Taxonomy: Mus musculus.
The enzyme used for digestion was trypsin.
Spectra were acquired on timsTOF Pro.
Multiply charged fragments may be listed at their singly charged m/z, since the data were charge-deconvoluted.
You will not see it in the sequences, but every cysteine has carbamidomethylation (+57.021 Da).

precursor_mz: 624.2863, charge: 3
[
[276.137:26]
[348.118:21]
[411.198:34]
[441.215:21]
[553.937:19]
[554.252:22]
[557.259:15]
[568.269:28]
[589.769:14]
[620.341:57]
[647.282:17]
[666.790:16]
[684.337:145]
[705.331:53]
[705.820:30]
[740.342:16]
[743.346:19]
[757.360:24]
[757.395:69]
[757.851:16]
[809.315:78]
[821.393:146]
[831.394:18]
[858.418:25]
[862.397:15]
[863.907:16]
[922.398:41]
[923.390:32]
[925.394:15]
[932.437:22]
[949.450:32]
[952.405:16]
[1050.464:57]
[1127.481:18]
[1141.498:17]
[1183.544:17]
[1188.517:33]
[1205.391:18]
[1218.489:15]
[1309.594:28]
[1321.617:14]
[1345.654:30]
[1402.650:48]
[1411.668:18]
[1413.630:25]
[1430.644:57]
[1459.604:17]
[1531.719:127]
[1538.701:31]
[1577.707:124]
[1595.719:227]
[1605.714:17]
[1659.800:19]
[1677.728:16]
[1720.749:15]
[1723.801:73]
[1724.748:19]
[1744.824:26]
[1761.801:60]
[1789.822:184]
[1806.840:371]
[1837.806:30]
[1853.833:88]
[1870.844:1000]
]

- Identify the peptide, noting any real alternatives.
  1. M[Oxidation]KGETMDLQHGSVFM[Oxidation]K, 99%

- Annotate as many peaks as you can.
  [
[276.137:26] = b2
[348.118:21] = ?
[411.198:34] = y7^2
[441.215:21] = y3
[553.937:19] = ?
[554.252:22] = ?
[557.259:15] = ?
[568.269:28] = ?
[589.769:14] = ?
[620.341:57] = y6-CH4SO
[647.282:17] = ?
[666.790:16] = ?
[684.337:145] = y6
[705.331:53] = y12^2
[705.820:30] = ?
[740.342:16] = ?
[743.346:19] = ?
[757.360:24] = ?
[757.395:69] = y7-CH4SO
[757.851:16] = ?
[809.315:78] = b7
[821.393:146] = y7
[831.394:18] = ?
[858.418:25] = ?
[862.397:15] = y15^2
[863.907:16] = ?
[922.398:41] = b8
[923.390:32] = ?
[925.394:15] = ?
[932.437:22] = y8-NH3
[949.450:32] = y8
[952.405:16] = ?
[1050.464:57] = b9
[1127.481:18] = ?
[1141.498:17] = ?
[1183.544:17] = ?
[1188.517:33] = ?
[1205.391:18] = ?
[1218.489:15] = ?
[1309.594:28] = ?
[1321.617:14] = ?
[1345.654:30] = y12-CH4SO
[1402.650:48] = a13
[1411.668:18] = ?
[1413.630:25] = b13-NH3
[1430.644:57] = b13
[1459.604:17] = ?
[1531.719:127] = y14-CH4SO
[1538.701:31] = y13
[1577.707:124] = b14
[1595.719:227] = y14
[1605.714:17] = ?
[1659.800:19] = ?
[1677.728:16] = ?
[1720.749:15] = ?
[1723.801:73] = y15
[1724.748:19] = b15
[1744.824:26] = ?
[1761.801:60] = ?
[1789.822:184] = ?
[1806.840:371] = ?
[1837.806:30] = ?
[1853.833:88] = ?
[1870.844:1000] = p
]